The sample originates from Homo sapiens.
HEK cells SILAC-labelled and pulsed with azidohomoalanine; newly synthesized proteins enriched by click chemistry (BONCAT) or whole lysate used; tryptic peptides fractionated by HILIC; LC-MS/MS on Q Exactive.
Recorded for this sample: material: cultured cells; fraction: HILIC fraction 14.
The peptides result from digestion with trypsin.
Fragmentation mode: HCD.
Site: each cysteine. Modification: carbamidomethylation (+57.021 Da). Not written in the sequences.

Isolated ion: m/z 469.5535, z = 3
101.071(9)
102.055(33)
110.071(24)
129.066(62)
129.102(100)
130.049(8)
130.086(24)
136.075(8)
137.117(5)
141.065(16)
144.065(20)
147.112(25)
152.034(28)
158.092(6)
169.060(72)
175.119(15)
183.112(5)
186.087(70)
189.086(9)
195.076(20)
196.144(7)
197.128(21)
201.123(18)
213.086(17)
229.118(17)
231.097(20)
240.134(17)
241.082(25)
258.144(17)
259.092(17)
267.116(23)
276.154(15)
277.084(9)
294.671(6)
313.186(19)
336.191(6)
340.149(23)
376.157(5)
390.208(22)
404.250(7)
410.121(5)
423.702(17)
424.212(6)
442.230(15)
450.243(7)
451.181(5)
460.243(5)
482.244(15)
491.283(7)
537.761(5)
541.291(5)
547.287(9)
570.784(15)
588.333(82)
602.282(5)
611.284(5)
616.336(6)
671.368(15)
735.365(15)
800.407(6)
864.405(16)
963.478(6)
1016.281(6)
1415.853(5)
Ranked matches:
1) GQEEVEM[Oxidation]PSKEK (confident, 99%)
Mods: oxidation on M7 | Calculated mass: 1405.6395 Da | Error: -0.6 ppm | Explained intensity: 54% | Cleavages seen: 9 of 11 | Organism: Homo sapiens | Neutral mass: 1405.639 Da | Order not shown by the fragments: G1-Q2
Peak annotations: y1-18 129.102; y5 588.333; b2-17 169.060; b2 186.087; Imm-E 102.055; y1 147.112; y1-17 130.086; int PSK 313.186; y2-18 258.144; y7-18^2 423.702; y7 864.405; y2 276.154; y6 735.365; int PSKE 442.230; y8^2 482.244; y6-64 671.368; Imm-Q 101.071; y4 491.283; y3 404.250; y8-64^2 450.243; y8 963.478; a2 158.092; y5^2 294.671; y7-64 800.407; y10-18^2 602.282; y10^2 611.284; y9-18^2 537.761